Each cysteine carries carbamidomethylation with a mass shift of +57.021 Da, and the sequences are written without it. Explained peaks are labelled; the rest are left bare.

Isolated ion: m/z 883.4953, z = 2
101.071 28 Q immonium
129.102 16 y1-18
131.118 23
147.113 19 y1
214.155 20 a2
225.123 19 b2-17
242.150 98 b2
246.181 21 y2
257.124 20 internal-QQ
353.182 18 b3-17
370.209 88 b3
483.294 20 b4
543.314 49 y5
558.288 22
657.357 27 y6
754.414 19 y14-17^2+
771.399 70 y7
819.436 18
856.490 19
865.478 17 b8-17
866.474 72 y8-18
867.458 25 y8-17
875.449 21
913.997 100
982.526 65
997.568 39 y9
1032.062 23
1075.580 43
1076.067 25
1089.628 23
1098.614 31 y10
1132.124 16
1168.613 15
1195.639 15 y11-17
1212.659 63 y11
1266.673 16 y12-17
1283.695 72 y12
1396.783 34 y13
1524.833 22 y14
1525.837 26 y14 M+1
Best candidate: IQQLANTILNNPAEVK, 99%
Molecular formula: C77H132N22O25 | Calculated monoisotopic mass: 1764.9734 Da | Precursor mass error: +1.5 ppm | Share of listed intensity explained: 70% | Neutral mass: 1764.976 Da

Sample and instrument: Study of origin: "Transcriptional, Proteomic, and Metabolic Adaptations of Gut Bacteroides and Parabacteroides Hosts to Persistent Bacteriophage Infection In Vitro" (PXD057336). The digest was prepared with trypsin. Acquisition: HCD on Orbitrap Exploris 480.